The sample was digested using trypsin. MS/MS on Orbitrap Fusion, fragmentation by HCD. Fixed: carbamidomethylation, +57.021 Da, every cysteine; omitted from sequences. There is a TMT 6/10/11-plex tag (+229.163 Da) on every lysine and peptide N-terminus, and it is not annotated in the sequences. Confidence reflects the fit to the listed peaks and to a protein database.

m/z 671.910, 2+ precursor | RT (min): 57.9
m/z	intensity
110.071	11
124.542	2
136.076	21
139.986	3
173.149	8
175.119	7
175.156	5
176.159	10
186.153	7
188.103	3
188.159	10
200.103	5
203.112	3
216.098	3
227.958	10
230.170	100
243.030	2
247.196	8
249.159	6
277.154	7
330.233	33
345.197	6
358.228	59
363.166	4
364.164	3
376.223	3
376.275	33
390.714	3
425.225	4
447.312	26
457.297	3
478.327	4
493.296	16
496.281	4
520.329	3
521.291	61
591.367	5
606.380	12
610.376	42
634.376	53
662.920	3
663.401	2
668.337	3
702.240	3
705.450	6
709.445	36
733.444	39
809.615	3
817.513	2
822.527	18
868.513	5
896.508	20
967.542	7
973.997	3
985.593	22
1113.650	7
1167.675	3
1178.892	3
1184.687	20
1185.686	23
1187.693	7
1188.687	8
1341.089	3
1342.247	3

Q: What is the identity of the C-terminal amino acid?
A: Lysine, written K.

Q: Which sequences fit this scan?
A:
#1 QYIVYAK (prob. 99%)

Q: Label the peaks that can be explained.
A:
376.275 y1
447.312 y2
610.376 y3
709.445 y4
822.527 y5
985.593 y6
493.296 y6(2+)
358.228 b1
521.291 b2
634.376 b3
733.444 b4
896.508 b5
967.542 b6
330.233 a1
606.380 a3
705.450 a4
868.513 a5
663.401 precursor-NH3(2+)
249.159 int(YI-CO)
277.154 int(YI)
376.223 int(YIV)
136.076 Y immonium
230.170 intact tag